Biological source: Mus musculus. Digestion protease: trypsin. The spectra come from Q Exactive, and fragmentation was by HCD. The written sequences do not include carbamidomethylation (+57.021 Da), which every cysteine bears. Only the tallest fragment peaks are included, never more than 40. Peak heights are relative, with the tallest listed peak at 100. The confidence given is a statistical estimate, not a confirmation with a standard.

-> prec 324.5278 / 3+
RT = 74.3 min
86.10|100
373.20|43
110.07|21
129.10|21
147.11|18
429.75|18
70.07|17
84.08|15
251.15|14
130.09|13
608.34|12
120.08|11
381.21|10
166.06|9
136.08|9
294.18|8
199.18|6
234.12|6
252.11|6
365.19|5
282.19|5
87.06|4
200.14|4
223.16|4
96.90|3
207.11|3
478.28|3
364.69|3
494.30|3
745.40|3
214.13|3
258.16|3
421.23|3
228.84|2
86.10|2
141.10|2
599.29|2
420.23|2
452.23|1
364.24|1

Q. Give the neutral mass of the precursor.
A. 970.562 Da, which is the difference m/z − 1.00728 multiplied by 3.

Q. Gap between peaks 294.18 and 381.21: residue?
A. The difference is 87.03, which corresponds to serine (S), residue mass 87.03.

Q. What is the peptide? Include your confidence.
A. LIHNLSFK
Confidence: 99%

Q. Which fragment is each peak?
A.
imm L/I	86.10
y6²⁺	373.20
imm H	110.07
y1-H2O	129.10
y1	147.11
y7²⁺	429.75
imm K-NH3	84.08
IH internal	251.15
y1-NH3	130.09
y5	608.34
imm F	120.08
y3	381.21
y2	294.18
a2	199.18
HN internal	252.11
IHN internal	365.19
imm N	87.06
IH-CO internal	223.16
b4	478.28
y6-NH3²⁺	364.69
y4	494.30
y6	745.40
y7-NH3²⁺	421.23
HNLS internal	452.23
b3	364.24

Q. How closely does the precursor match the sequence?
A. Compared with the calculated m/z (324.5273), the error amounts to +1.6 ppm.

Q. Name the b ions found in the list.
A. b3 and b4.